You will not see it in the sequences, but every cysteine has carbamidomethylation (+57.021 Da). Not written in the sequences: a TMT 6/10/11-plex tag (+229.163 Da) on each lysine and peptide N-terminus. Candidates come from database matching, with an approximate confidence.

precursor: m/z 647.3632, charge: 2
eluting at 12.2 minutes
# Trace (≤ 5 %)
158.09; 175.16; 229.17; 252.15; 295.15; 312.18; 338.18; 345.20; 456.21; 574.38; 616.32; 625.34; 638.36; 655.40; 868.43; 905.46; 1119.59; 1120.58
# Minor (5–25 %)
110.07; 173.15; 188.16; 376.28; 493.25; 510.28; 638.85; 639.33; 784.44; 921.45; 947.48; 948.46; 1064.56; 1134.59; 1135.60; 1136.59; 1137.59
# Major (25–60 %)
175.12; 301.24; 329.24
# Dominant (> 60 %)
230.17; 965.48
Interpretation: VPTQEPTHR
Match probability: 99%
PTMs: only the fixed ones
Elemental formula: C53[13C]4H93N16[15N]O17
Calculated mass: 1292.7040 Da
Precursor mass error: +6.1 ppm
Matched intensity: 73%
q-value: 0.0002
Precursor neutral mass: 1292.712 Da
Order taken from the database: T3-Q4, P6-T7
Fragment ions: immonium H 110.07, y1-NH3 158.09, y1 175.12, cleaved tag 230.17, y2-NH3 295.15, a1 301.24, y2 312.18, b1 329.24, int. PTQE 456.21, y4-NH3 493.25, y4 510.28, p-NH3++ 638.85, b4 655.40, b5 784.44, y7 868.43, y8-NH3 948.46, y8 965.48

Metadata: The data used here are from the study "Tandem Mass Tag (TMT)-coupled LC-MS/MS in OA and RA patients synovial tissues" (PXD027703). The sample originates from Homo sapiens. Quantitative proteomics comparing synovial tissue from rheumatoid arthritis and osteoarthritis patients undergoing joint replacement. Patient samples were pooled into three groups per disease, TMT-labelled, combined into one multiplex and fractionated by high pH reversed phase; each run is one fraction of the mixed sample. Conditions of this sample: run type: fraction series; material: synovial tissue; mixed groups: rheumatoid arthritis pools and osteoarthritis pools; extract: high pH reversed-phase peptide fraction. Proteins were cut into peptides with trypsin. Instrument: Q Exactive, HCD.